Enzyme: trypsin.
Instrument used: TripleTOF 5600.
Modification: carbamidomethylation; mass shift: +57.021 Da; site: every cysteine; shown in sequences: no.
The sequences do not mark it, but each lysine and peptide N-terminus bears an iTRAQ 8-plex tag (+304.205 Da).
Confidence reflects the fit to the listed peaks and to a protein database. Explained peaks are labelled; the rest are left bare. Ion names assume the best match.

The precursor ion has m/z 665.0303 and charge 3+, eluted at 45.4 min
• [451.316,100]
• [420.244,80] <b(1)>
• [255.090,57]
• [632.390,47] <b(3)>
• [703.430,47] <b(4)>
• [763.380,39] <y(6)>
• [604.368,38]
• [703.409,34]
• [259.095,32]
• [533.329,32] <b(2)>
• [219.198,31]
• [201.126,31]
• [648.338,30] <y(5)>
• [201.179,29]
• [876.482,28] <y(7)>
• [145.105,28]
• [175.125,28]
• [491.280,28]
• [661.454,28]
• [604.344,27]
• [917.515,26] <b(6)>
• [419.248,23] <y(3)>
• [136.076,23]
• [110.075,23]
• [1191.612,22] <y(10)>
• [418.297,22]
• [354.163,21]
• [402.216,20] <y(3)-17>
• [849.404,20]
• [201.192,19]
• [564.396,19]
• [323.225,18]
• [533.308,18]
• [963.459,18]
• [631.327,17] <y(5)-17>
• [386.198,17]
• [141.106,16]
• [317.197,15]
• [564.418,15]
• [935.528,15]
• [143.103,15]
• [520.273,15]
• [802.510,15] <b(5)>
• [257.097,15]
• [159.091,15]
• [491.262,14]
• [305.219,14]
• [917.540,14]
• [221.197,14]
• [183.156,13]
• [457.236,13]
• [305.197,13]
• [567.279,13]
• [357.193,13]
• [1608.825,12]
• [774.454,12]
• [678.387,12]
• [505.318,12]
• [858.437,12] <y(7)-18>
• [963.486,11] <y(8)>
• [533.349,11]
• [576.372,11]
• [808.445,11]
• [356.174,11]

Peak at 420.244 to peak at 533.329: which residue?
The observed gap, 113.085, agrees with the residue mass of leucine or isoleucine (L/I), 113.084.

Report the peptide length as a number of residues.
15 residues long.

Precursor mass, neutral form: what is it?
In daltons, 1992.069, from (m/z − 1.00728) × 3.

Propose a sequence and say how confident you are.
DLVAVDLSLDQTPFR
Match confidence: 0.99
Alternatives: none in contention

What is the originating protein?
protein-serine/threonine phosphatase (Ahy_B05g074771, A0A444YZQ6), residues 231 to 245 (other genes whose proteins hold it: 1).